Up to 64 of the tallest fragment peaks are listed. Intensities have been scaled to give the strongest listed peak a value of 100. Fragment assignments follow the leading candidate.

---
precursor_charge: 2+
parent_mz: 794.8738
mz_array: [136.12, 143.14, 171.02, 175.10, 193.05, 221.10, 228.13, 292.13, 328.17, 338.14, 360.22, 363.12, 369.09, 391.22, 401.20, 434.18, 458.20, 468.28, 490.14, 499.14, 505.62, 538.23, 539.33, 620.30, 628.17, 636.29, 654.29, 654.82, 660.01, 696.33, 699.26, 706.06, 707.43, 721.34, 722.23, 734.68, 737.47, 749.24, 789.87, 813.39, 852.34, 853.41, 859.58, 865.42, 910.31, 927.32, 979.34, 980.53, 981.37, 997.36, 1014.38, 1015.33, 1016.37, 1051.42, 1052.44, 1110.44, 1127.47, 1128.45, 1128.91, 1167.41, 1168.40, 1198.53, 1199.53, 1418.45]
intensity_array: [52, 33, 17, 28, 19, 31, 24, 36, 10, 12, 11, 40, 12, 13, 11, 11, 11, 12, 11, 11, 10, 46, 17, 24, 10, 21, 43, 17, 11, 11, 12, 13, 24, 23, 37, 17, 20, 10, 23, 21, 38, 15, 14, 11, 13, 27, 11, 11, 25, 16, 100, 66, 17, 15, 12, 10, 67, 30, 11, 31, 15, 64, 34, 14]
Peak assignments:
175.10 y1
338.14 y2
538.23 y4
813.39 y6
927.32 y7
1014.38 y8
1127.47 y9
1198.53 y10
171.02 b2
228.13 b3
391.22 b4
1051.42 b10
636.29 y5-NH3
910.31 y7-NH3
997.36 y8-NH3
143.14 a2
434.18 a5 or y3-NH3
1110.44 y9-NH3 or a11
136.12 imm. Y
539.33 y4 iso1
1015.33 y8 iso1
1052.44 b10 iso1
1128.45 y9 iso1
1199.53 y10 iso1
Possible identities:
1. AVGYAISNC[Carbamidomethyl]DSLYR | very high
PTMs: carbamidomethylation on C9
Formula: C68H105N19O23S
Bonds covered: 10 of 13
Protein: RfaE bifunctional protein (Tery_3495, Q10YT9)
Species: Trichodesmium erythraeum
Observed mass: 1587.733 Da
Order not shown by the fragments: A1-V2, C9-D10, S11-L12

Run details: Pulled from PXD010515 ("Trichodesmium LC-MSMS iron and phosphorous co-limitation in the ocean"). In terms of species, the sample is from Trichodesmium erythraeum IMS101. Conditions of this sample: strain: IMS101. Proteolytic enzyme: trypsin. The experiment used Orbitrap Fusion as its mass spectrometer. The fragment scans are low resolution (about ±0.5 m/z).